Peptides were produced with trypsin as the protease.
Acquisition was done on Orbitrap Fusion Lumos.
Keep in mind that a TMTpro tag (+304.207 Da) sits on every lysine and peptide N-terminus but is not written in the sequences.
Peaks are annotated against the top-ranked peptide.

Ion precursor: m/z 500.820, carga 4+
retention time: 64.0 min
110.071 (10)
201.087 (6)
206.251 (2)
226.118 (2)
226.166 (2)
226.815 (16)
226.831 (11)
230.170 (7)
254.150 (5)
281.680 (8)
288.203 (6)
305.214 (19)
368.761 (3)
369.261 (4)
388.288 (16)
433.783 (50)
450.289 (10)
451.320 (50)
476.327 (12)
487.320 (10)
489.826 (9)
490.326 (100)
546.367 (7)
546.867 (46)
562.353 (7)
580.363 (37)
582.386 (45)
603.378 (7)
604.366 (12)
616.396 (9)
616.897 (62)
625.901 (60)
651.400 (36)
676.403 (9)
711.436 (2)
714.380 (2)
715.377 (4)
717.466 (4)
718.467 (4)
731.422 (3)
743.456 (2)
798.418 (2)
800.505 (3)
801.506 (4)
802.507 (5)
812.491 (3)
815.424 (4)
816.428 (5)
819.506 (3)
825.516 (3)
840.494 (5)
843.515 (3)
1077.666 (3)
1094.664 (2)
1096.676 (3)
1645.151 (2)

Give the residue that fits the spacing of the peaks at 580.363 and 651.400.
The match is alanine (A): gap 71.037, residue mass 71.037.

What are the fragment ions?
y1 +K 451.320, y1++ 226.166, y2 +E 580.363, y3 +A 651.400, b2++ +EK 433.783, b3++ +I 490.326, b4++ +I 546.867, b5++ +A 582.386, b6++ +S 625.901, y2-H2O 562.353, y2-H2O++ 281.680, b6-H2O++ 616.897, int. AE 201.087, cleaved tag 305.214

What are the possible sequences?
EKIIASVAEK, very high, 98%

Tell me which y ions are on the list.
y1, y2 and y3.

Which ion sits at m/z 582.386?
m/z 582.386 is due to b5++, that is, the first 5 residues (EKIIA), charge 2+.

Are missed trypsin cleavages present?
Total missed: 1 (after K2).